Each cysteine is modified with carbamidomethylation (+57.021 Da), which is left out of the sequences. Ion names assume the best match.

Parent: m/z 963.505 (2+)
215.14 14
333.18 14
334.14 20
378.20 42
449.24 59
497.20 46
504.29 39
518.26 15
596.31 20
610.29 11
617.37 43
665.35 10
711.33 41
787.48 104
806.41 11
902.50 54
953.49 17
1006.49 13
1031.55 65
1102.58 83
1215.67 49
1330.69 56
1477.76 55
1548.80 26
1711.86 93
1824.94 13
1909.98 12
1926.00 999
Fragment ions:
- 504.29: y4
- 617.37: y5 +L
- 787.48: y7 +GL
- 902.50: y8 +D
- 1031.55: y9 +E
- 1102.58: y10 +A
- 1215.67: y11 +L
- 1330.69: y12 +D
- 1477.76: y13 +F
- 1548.80: y14 +A
- 1711.86: y15 +Y
- 1824.94: y16 +I
- 215.14: b2 +TI
- 378.20: b3 +Y
- 449.24: b4 +A
- 596.31: b5 +F
- 711.33: b6 +D
- 806.41: b7-H2O
- 1006.49: b9-H2O
- 1926.00: precursor
- 334.14: internal AFD
- 497.20: internal YAFD
Likeliest peptide: TIYAFDLAEDGLLSNKR [0.99]
Modified residues: none
Molecular formula: C86H136N22O28
Source protein: D-xylonolactone lactonase (xylC, Q9A9Z1)
Protein's organism: Caulobacter vibrioides
Neutral mass: 1924.995 Da

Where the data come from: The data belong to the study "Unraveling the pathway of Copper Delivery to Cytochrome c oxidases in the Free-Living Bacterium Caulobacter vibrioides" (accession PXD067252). Organism: Caulobacter vibrioides NA1000. Sample conditions: strain: NA1000; material: whole cells. Peptides were generated by digestion with trypsin. MS instrument: timsTOF Pro.